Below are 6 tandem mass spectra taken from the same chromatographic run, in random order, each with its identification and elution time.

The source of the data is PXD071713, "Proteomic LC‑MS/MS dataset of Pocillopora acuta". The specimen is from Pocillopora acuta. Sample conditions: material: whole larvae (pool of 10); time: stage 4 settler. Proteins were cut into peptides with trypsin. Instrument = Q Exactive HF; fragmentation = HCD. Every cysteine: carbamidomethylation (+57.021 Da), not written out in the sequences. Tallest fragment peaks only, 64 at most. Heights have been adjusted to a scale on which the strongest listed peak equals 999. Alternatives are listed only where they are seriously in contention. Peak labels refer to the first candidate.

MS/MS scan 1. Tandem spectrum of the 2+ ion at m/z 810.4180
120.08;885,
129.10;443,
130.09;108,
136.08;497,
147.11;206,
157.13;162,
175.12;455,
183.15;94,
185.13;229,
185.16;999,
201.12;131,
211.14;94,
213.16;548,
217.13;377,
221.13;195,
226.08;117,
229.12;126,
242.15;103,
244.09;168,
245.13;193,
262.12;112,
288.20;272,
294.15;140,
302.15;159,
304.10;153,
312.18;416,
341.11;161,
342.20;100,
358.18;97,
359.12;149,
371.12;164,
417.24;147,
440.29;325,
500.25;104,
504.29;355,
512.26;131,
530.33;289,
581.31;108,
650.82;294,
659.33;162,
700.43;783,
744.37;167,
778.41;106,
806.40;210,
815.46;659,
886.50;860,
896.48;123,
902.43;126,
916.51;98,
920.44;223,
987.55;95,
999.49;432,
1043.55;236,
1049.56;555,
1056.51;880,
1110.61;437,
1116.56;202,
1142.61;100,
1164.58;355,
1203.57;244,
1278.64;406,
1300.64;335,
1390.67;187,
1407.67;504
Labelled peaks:
F immonium: 120.08
y1-H2O: 129.10
b9-H2O: 999.49
y4: 504.29
y4-CH4SO: 440.29
b8: 920.44
b7: 806.40
y1: 147.11
b10: 1116.56
b6: 659.33
y2: 294.15
b5: 512.26
b8-H2O: 902.43
b3: 262.12
y1-NH3: 130.09
b9-H2O 2+: 500.25
Hits:
  FGGLHFFNPVPLM[+15.9949]K 0.90
Recorded at 38.9 min

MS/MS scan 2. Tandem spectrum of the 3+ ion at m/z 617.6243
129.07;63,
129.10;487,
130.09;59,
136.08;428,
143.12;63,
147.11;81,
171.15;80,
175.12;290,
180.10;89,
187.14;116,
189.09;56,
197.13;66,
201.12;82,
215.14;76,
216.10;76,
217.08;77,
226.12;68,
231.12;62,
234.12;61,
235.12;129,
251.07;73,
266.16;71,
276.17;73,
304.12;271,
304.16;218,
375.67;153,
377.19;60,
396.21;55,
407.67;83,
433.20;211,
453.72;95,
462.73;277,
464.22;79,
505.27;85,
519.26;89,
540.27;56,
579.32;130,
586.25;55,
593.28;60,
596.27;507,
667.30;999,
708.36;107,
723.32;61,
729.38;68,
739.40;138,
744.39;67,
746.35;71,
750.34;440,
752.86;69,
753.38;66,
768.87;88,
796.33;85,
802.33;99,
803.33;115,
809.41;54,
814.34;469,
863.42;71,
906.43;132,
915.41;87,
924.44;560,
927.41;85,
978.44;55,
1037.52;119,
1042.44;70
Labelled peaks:
y5: 667.30
b8: 924.44
y4: 596.27
y6: 814.34
y6-CH4SO: 750.34
Y immonium: 136.08
y1: 175.12
b8 2+: 462.73
y2: 304.16
y3: 433.20
y6-CH4SO 2+: 375.67
b8-H2O: 906.43
b5: 579.32
b9: 1037.52
b6: 708.36
b8-H2O 2+: 453.72
b9 2+: 519.26
y7: 927.41
y6-H2O: 796.33
y6 2+: 407.67
y7 2+: 464.22
internal TD: 217.08
y7-CH4SO: 863.42
b2: 266.16
y8: 1042.44
b3-H2O: 377.19
internal TD-CO: 189.09
y8-CH4SO: 978.44
b7-H2O 2+: 396.21
b7: 809.41
Hits:
  KHEAIETDIM[+15.9949]AYEER 0.99
Recorded at 23.2 min

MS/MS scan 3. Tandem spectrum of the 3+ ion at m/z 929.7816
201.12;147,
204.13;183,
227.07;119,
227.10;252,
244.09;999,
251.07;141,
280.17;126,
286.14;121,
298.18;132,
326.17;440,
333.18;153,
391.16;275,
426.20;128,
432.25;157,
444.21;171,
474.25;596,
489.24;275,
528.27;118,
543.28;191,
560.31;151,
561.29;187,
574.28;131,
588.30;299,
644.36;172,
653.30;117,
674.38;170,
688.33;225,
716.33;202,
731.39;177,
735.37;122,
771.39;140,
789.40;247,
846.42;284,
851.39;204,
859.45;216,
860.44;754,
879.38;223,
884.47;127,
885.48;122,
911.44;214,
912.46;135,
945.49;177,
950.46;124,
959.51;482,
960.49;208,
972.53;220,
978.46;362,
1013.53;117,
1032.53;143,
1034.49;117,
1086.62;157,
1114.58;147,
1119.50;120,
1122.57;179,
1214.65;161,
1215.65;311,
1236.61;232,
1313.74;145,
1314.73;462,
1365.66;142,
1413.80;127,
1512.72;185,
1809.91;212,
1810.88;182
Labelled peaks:
b2: 244.09
y8: 860.44
y9: 959.51
internal PEV: 326.17
b8: 978.46
internal PEVYV: 588.30
internal PEVY: 489.24
b3: 391.16
internal PE: 227.10
y7: 789.40
y11: 1236.61
a6: 688.33
b7: 879.38
y16: 1809.91
b6: 716.33
y5-H2O: 543.28
y5: 561.29
y13: 1512.72
y2: 204.13
y10: 1122.57
y6: 674.38
y4: 432.25
y3: 333.18
internal TV: 201.12
y12: 1365.66
y7-H2O: 771.39
internal VPT: 298.18
internal PTVFE: 574.28
internal VPT-H2O: 280.17
a8: 950.46
internal VAD: 286.14
b2-NH3: 227.07
Hits:
  DQFPEVYVPTVFENYVADIEVEGK 0.99
Probable co-eluting peptide: SAVDAVVEILQSGIPMAR, 2+, precursor 928.50. Ions: b5 444.21, y4 474.25, y6 644.36, y7 731.39, y8 859.45, b9 884.47, y9 972.53
Recorded at 56.0 min

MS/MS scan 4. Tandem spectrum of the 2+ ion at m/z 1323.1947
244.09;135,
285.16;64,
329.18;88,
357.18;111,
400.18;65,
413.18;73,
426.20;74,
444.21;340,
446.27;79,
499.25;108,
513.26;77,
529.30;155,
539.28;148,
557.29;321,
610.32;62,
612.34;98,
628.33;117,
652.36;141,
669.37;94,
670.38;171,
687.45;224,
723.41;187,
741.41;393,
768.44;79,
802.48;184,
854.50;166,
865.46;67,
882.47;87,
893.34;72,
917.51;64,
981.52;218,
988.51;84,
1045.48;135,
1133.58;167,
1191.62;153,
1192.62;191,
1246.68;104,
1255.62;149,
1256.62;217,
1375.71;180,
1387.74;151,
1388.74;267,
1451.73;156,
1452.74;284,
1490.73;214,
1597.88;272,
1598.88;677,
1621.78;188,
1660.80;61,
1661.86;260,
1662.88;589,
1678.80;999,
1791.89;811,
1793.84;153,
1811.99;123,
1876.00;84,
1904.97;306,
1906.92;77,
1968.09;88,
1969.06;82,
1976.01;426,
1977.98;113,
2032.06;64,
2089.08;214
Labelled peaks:
y15: 1678.80
y16: 1791.89
y18: 1976.01
b7: 741.41
b4: 444.21
b5: 557.29
y17: 1904.97
y6: 687.45
y13: 1490.73
y19: 2089.08
y14: 1621.78
b7-H2O: 723.41
y7: 802.48
y12: 1375.71
b6: 670.38
y10: 1133.58
b8: 854.50
a5: 529.30
b22-H2O 2+: 1191.62
b5-H2O: 539.28
b6-H2O: 652.36
internal QD: 244.09
internal LQD: 357.18
y11: 1246.68
b3: 329.18
y18 2+: 988.51
y4: 446.27
b4-H2O: 426.20
y8: 917.51
y15-H2O: 1660.80
Hits:
  SLQDIIAILGMDELSEDDKLTVAR 0.99
Recorded at 55.1 min

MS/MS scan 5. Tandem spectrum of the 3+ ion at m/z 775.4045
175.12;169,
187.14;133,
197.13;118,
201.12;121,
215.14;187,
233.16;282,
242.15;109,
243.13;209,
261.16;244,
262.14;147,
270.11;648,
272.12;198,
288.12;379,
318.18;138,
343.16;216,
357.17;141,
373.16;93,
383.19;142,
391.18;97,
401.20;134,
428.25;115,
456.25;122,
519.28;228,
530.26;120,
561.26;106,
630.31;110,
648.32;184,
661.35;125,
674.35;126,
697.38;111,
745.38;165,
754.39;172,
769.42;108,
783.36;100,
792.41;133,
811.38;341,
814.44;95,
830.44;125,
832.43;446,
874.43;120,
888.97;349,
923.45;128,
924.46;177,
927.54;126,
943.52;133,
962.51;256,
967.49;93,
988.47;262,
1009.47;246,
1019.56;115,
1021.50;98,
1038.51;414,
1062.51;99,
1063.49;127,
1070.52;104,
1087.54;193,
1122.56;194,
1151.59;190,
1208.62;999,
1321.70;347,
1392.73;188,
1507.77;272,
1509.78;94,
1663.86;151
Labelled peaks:
y10: 1208.62
b3-H2O: 270.11
y15 2+: 832.43
y8: 1038.51
b3: 288.12
y16 2+: 888.97
y11: 1321.70
y6: 811.38
internal LF-CO: 233.16
y13: 1507.77
y17 2+: 962.51
internal LF: 261.16
y4: 519.28
internal GVDA: 343.16
internal EL: 243.13
internal GVD: 272.12
y9: 1151.59
y12: 1392.73
internal EL-CO: 215.14
y5: 648.32
y7: 924.46
y13 2+: 754.39
y13-H2O 2+: 745.38
y15: 1663.86
y2: 262.14
b4-H2O: 383.19
internal DALG: 357.17
internal FLG: 318.18
b4: 401.20
b6: 661.35
b5-H2O: 530.26
y5-H2O: 630.31
internal ALG: 242.15
y8-NH3: 1021.50
y3: 391.18
Hits:
  GTELFLGVDALGLNIYEKEDK 0.99
Recorded at 45.7 min

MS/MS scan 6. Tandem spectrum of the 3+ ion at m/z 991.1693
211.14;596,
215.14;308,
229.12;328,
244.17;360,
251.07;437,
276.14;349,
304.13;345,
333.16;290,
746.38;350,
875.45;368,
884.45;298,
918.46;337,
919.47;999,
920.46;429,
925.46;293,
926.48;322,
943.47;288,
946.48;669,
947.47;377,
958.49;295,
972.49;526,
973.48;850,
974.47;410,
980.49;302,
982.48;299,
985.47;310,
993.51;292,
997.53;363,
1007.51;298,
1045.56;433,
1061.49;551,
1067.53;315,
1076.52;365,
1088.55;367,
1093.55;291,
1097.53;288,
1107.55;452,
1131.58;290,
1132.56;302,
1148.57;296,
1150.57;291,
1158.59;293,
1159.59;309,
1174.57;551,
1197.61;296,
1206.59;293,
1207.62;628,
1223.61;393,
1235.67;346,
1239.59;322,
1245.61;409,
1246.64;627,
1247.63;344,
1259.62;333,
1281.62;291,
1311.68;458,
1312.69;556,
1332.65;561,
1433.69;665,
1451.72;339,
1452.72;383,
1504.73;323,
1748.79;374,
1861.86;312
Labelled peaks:
y8: 946.48
y13: 1433.69
y12: 1332.65
y10: 1174.57
y9: 1061.49
y11: 1245.61
y16: 1748.79
b9: 997.53
y6: 746.38
y14: 1504.73
y17: 1861.86
b9-NH3: 980.49
b8: 884.45
y21 2+: 1158.59
b24-NH3 2+: 1281.62
Hits:
  ALLM[+15.9949]NPDILLLDEATSALDAESEHFVK 0.99
Recorded at 56.0 min